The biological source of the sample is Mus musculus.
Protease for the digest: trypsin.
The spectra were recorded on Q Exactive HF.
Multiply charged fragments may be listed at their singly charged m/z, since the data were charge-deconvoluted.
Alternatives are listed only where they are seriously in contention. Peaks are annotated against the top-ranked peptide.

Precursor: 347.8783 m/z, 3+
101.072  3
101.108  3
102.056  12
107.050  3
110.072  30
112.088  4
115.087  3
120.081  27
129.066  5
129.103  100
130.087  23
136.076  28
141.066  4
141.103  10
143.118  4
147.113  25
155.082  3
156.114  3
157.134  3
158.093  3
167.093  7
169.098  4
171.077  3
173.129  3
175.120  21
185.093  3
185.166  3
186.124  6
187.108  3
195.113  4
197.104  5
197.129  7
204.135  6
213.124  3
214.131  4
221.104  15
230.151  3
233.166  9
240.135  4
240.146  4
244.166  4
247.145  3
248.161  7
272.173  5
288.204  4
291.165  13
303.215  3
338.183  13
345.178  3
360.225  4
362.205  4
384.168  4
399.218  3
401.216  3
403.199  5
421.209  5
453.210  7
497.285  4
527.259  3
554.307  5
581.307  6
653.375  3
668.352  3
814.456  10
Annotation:
147.113 y1 +K
360.225 y3 +NV
497.285 y4 +H
129.103 y1-H2O
130.087 y1-NH3
158.093 b2-H2O^2
101.108 imm. K
110.072 imm. H
120.081 imm. F
Rank 1: K[Carbamidomethyl]FLVHNVK
Certainty: 0.40
Other possibilities: KFLVH[Carbamidomethyl]NVK - 0.25